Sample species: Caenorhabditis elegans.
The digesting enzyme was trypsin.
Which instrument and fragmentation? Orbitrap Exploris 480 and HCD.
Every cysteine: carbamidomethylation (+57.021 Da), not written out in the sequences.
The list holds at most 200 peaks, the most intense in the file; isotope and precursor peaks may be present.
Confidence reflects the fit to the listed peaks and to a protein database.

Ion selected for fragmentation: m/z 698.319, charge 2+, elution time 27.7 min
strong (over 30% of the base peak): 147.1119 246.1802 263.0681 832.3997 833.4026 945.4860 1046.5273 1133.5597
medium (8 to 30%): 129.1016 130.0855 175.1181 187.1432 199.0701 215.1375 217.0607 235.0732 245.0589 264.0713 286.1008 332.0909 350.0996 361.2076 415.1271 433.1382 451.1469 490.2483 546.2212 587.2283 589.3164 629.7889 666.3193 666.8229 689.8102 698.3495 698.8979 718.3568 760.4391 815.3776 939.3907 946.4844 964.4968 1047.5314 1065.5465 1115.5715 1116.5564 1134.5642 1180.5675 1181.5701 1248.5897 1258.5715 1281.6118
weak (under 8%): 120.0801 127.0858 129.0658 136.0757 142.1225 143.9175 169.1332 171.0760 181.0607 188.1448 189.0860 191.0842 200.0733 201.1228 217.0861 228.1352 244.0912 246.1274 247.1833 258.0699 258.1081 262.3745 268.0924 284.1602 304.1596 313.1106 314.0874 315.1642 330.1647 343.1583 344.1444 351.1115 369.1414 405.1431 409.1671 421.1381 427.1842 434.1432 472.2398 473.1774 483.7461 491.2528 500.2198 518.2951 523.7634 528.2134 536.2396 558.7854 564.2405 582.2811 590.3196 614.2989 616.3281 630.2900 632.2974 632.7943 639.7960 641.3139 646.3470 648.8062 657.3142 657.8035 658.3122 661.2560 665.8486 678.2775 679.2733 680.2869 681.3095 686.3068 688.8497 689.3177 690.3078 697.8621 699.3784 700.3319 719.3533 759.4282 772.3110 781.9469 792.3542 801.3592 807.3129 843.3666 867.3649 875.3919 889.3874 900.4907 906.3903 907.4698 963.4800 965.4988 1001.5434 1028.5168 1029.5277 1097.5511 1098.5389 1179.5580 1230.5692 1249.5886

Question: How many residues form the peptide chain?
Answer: 12 amino acid residues.

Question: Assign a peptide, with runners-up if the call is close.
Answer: {"M(+15.99)DSTLNEVEDVK": 0.99}

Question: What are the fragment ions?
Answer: 129.1016 = y1-H2O+; 130.0855 = y1-NH3+; 147.1119 = y1+; 171.0760 = int ST-H2O; 187.1432 = int TL-CO; 188.1448 = int TL-CO M+1; 189.0860 = int ST; 199.0701 = b2-CH4SO+; 200.0733 = b2-CH4SO+ M+1; 215.1375 = int TL; 228.1352 = int LN; 235.0732 = a2+; 244.0912 = int NE; 245.0589 = b2-H2O+; 246.1802 = y2+; 247.1833 = y2+ M+1; 263.0681 = b2+; 264.0713 = b2+ M+1; 286.1008 = b3-CH4SO+; 332.0909 = b3-H2O+; 343.1583 = int NEV; 344.1444 = int VED; 350.0996 = b3+; 361.2076 = y3+; 433.1382 = b4-H2O+; 434.1432 = b4-H2O+ M+1; 451.1469 = b4+; 472.2398 = y4-H2O+; 490.2483 = y4+; 491.2528 = y4+ M+1; 546.2212 = b5-H2O+; 589.3164 = y5+; 590.3196 = y5+ M+1; 666.3193 = prec-CH4SO++; 666.8229 = prec-CH4SO++ M+1; 678.2775 = b6+; 718.3568 = y6+; 807.3129 = b7+; 815.3776 = y7-NH3+; 832.3997 = y7+; 833.4026 = y7+ M+1; 906.3903 = b8+; 945.4860 = y8+; 946.4844 = y8+ M+1; 1028.5168 = y9-H2O+; 1029.5277 = y9-H2O+ M+1; 1046.5273 = y9+; 1047.5314 = y9+ M+1; 1133.5597 = y10+; 1134.5642 = y10+ M+1; 1230.5692 = y11-H2O+; 1248.5897 = y11+; 1249.5886 = y11+ M+1

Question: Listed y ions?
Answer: y1, y2, y3, y4, y5, y6, y7, y8, y9, y10 and y11.

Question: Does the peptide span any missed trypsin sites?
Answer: Missed cleavages: none.

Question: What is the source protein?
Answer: Protein disulfide-isomerase 2 (pdi-2, Q17770), residues 421 to 432.

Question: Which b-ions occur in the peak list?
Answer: b2, b3, b4, b6, b7 and b8.